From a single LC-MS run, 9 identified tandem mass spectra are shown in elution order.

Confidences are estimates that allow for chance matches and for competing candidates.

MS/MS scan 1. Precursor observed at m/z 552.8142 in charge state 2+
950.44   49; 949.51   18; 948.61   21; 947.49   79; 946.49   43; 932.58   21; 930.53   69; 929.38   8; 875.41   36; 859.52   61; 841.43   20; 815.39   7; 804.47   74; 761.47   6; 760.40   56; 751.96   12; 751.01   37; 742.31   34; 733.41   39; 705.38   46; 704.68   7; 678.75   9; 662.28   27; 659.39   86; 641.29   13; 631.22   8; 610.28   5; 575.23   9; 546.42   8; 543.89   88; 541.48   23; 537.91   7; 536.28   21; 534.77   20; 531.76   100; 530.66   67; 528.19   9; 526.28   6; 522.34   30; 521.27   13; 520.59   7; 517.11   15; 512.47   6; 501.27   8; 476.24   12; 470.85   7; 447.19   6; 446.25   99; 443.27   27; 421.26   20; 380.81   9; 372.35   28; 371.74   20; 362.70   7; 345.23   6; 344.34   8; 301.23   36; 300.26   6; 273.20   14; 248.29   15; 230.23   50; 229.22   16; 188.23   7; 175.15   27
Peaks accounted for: 175.15 y1, 229.22 y2-NH3, 273.20 a1, 301.23 b1, 344.34 a2, 345.23 y3, 372.35 b2, 443.27 b3, 446.25 y4, 447.19 y4 isotope, 512.47 b4-H2O, 543.89 p-H2O++, 575.23 y5, 641.29 b5-H2O, 659.39 b5, 662.28 y6, 733.41 y7, 760.40 b6, 761.47 b6 isotope, 804.47 y8, 841.43 b7-H2O, 859.52 b7, 930.53 b8
Best match: [+229.1629]-AAASETVAR [99%]
Chemical formula: C43[13C]4H82N13[15N]O16; Error: +0.1 ppm; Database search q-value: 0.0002; Order not shown by the fragments: none

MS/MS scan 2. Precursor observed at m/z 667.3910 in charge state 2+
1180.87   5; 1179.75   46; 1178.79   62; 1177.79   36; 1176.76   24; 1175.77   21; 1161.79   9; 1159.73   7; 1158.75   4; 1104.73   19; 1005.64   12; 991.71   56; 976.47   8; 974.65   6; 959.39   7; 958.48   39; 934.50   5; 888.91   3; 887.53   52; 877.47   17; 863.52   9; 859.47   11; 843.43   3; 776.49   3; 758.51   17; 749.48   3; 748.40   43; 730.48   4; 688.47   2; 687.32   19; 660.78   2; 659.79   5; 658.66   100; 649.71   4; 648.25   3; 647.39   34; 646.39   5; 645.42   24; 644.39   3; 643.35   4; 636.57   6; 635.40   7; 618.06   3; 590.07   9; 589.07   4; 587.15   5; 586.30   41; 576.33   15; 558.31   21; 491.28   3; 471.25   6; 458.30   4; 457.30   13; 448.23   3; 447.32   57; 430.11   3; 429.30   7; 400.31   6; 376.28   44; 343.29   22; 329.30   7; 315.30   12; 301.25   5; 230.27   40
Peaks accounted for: 301.25 a1, 315.30 y4-H2O++, 329.30 b1, 376.28 y1, 400.31 b2, 471.25 b3, 491.28 y2, 558.31 b4, 647.39 y4, 648.25 y4 isotope, 658.66 p-H2O++, 687.32 b5, 688.47 b5 isotope, 776.49 y5, 843.43 b7, 863.52 y6, 934.50 y7, 958.48 b8, 959.39 b8 isotope, 1005.64 y8
Best match: [+229.1629]-VAASEGVDK[+229.1629] [99%]
Chemical formula: C52[13C]8H102N12[15N]2O19; Error: +1.5 ppm; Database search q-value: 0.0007; Order not shown by the fragments: G6-V7

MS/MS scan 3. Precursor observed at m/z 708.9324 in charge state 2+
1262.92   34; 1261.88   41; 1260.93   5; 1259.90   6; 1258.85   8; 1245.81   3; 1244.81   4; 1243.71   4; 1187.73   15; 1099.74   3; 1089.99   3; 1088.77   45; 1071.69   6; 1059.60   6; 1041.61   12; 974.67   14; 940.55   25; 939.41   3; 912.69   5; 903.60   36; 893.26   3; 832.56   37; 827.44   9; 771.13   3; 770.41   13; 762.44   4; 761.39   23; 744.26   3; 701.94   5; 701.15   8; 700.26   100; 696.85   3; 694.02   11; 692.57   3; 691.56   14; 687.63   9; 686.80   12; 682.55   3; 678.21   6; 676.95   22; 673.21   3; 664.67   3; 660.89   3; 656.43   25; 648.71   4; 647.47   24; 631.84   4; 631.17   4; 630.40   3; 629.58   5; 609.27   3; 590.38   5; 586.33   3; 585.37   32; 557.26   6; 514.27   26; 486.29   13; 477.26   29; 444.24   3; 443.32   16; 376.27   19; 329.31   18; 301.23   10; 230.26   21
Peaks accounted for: 301.23 a1, 329.31 b1, 376.27 y1, 443.32 b2, 444.24 b2 isotope, 477.26 y2, 486.29 a3, 514.27 b3, 585.37 b4, 586.33 b4 isotope, 590.38 y3, 647.47 y4, 656.43 b5, 700.26 p-H2O++, 761.39 y5, 762.44 y5 isotope, 770.41 b6, 827.44 b7, 832.56 y6, 903.60 y7, 940.55 b8, 974.67 y8, 1041.61 b9, 1071.69 y9-NH3, 1088.77 y9
Best match: [+229.1629]-VNAAANGITK[+229.1629] [99%]
Chemical formula: C56[13C]8H111N15[15N]2O18; Error: +0.0 ppm; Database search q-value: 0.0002; Order not shown by the fragments: none

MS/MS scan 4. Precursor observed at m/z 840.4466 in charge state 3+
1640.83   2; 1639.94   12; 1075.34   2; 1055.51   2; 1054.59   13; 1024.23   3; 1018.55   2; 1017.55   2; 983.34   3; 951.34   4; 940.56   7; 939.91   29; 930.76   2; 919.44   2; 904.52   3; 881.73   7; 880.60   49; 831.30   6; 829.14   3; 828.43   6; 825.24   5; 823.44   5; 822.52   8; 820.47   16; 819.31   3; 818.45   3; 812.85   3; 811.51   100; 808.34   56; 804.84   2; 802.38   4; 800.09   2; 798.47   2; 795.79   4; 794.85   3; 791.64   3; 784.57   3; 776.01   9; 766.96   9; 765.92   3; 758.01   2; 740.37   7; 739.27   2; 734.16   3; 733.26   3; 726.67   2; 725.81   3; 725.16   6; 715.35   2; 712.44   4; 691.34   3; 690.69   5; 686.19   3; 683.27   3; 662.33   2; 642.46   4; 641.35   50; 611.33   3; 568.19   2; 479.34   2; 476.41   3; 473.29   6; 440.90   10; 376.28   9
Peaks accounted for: 376.28 y1, 440.90 y7++, 473.29 y2, 476.41 y8++, 641.35 y4, 642.46 y4 isotope, 712.44 y5, 715.35 b5-H2O, 776.01 b13-H2O++, 802.38 b6-H2O, 811.51 b14-H2O++, 820.47 b6 or b14++, 880.60 y7, 881.73 y7 isotope, 904.52 b16++, 939.91 b17++, 983.34 b7, 1024.23 b19++, 1054.59 b8, 1055.51 b8 isotope, 1639.94 b14, 1640.83 b14 isotope
Best match: [+229.1629]-IM[+15.9949]ADGSYAPQTSTAPAAPAPK[+229.1629] [99%]
Chemical formula: C105[13C]8H181N25[15N]2O35S; Error: +1.4 ppm; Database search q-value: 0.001; Order not shown by the fragments: I1-Y7, P9-T13, P15-A16, P18-A19

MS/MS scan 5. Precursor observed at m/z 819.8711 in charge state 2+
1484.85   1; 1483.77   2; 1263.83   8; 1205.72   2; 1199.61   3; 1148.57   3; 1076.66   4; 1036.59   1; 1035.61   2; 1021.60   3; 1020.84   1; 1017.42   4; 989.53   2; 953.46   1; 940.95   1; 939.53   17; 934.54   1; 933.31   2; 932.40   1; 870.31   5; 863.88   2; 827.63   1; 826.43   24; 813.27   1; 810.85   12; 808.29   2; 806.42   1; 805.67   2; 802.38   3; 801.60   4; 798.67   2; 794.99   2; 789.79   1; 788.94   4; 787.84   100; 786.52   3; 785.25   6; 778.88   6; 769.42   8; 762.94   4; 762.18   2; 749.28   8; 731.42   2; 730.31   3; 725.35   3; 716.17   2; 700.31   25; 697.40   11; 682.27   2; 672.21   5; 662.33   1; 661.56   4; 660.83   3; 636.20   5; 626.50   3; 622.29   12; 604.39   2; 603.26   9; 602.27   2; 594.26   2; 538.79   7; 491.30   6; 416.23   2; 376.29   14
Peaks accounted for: 376.29 y1, 416.23 b3-H2O, 491.30 y2, 538.79 y7++, 603.26 y8++, 622.29 y3, 660.83 y9++, 672.21 a5, 682.27 b5-H2O, 700.31 b5, 725.35 y10++, 769.42 y4, 785.25 a6, 810.85 p-H2O++, 826.43 y5, 827.63 y5 isotope, 870.31 b7, 939.53 y6, 1017.42 b8, 1076.66 y7, 1148.57 b9
Best match: [+42.0106]-M[+15.9949]EDEHLGFMDK[+229.1629] [99%]
Chemical formula: C67[13C]4H108N15[15N]O24S2; Error: +0.5 ppm; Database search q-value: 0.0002; Order not shown by the fragments: none

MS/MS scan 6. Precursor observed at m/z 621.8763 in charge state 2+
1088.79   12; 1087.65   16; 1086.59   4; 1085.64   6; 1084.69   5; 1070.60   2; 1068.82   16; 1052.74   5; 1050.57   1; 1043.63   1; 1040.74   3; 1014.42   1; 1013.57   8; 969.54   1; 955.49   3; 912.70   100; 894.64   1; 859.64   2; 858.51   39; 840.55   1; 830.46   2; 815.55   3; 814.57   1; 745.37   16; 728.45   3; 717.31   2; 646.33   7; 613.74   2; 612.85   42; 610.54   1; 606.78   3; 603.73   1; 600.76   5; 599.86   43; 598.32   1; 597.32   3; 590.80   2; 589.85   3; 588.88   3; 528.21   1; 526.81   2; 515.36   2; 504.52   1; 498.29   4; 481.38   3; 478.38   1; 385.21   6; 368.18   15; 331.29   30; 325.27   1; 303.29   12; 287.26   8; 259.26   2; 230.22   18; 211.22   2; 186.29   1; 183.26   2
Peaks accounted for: 303.29 a1, 331.29 b1, 368.18 y3-NH3, 385.21 y3, 481.38 y4-NH3, 515.36 b3, 597.32 y5, 598.32 y5 isotope, 612.85 p-H2O++, 646.33 b4, 728.45 y6, 745.37 b5, 815.55 y7, 830.46 a6, 858.51 b6, 859.64 b6 isotope, 912.70 y8, 955.49 b7, 1040.74 a8, 1068.82 b8
Best match: [+229.1629]-TPSMVLPIR [99%]
Chemical formula: C53[13C]4H100N13[15N]O14S; Error: +0.9 ppm; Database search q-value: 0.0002; Order not shown by the fragments: none

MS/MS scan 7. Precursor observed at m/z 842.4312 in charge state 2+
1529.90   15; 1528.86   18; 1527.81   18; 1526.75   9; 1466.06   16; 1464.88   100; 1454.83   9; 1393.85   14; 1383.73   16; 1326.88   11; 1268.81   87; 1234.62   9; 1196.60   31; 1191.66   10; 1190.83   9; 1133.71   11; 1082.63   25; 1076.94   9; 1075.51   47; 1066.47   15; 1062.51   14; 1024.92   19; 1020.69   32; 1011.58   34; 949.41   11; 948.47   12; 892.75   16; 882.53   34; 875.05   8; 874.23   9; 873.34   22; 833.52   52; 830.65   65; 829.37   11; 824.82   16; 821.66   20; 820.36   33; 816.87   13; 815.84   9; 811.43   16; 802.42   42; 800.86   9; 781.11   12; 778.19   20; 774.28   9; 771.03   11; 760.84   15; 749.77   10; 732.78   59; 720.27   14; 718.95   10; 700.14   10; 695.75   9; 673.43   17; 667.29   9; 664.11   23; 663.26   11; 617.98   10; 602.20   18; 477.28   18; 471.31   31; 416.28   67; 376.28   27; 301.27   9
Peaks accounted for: 301.27 b1, 416.28 b2, 602.20 b3, 673.43 b4, 802.42 b5, 811.43 y7, 833.52 p-H2O++, 873.34 b6, 874.23 b6 isotope, 882.53 y8, 1011.58 y9, 1020.69 b7, 1082.63 y10, 1133.71 b8, 1234.62 b9, 1268.81 y11, 1383.73 y12
Best match: [+229.1629]-ADWAEAFITSTSR [99%]
Chemical formula: C72[13C]4H115N18[15N]O24; Error: +0.7 ppm; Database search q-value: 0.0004; Order not shown by the fragments: S10-R13

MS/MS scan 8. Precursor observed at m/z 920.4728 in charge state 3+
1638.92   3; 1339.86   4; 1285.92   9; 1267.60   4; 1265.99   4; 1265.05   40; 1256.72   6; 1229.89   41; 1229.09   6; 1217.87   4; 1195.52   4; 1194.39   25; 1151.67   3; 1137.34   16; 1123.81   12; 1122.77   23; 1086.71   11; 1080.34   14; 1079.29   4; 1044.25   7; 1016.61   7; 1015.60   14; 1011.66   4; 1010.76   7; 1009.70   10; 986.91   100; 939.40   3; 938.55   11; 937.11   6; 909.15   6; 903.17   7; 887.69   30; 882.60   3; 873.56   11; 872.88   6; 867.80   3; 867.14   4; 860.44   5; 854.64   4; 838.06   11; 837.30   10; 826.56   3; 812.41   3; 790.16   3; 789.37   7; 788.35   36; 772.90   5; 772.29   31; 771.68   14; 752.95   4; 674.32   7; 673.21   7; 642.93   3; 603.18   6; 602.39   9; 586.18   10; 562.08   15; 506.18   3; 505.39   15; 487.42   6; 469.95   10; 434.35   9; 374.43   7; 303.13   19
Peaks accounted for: 303.13 y3, 374.43 y4, 434.35 b8++, 469.95 b9++, 487.42 y5, 505.39 b10++, 562.08 b11++, 586.18 b5, 602.39 y6, 772.29 b14++, 788.35 y8, 789.37 y8 isotope, 837.30 b15++, 867.14 y16-H2O++, 887.69 y9, 937.11 b17++, 938.55 b9, 939.40 b9 isotope, 986.91 b18++, 1009.70 b10, 1010.76 b10 isotope, 1015.60 y10, 1016.61 y10 isotope, 1044.25 b19++, 1086.71 y11, 1122.77 b11, 1123.81 b11 isotope, 1137.34 b21++, 1217.87 y12, 1265.05 b24++, 1285.92 b12
Best match: [+229.1629]-AGGGNPALAAIYQEMAQVDADLAAGR [99%]
Chemical formula: C115[13C]4H192N33[15N]O39S; Error: +2.0 ppm; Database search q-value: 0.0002; Order not shown by the fragments: A1-N5, P6-L8, Q13-E14, G25-R26

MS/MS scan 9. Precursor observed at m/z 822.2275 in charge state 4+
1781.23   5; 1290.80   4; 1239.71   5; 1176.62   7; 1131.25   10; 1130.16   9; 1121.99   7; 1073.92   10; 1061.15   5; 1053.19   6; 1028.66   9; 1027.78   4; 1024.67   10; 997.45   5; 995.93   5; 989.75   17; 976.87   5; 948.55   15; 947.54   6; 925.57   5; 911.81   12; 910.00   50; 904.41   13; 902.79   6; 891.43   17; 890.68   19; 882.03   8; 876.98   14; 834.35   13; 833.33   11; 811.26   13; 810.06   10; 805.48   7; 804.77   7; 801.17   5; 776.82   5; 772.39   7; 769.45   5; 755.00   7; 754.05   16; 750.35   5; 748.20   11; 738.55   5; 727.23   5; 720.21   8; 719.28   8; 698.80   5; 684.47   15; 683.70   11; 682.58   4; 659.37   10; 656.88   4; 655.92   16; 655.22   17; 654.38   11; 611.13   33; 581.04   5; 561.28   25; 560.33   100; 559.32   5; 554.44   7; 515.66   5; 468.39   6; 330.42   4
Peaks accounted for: 330.42 y4++, 560.33 y3, 561.28 y3 isotope, 659.37 y4, 754.05 y13++, 772.39 y5, 834.35 b16++, 890.68 b17++, 1024.67 y19++, 1027.78 y8, 1073.92 b21++, 1130.16 b22++, 1239.71 y10
Best match: [+229.1629]-NGGLPDALASLAGANDLPLGVLPSALVPSK[+229.1629] [90%]
Chemical formula: C142[13C]8H251N35[15N]2O44; Error: +1.8 ppm; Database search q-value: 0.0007; Order not shown by the fragments: N1-L11, A12-D16, P18-G20, P23-A25, P28-K30

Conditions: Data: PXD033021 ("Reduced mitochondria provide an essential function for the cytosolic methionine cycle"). The sample derives from Paratrimastix pyriformis. Sample conditions: material: cells; tmt channels: differential centrifugation subcellular fractions (LOPIT). Protease: trypsin. For these measurements the instrument was Orbitrap Fusion and fragmentation was done by CID. Fragment tolerance: 0.5 m/z.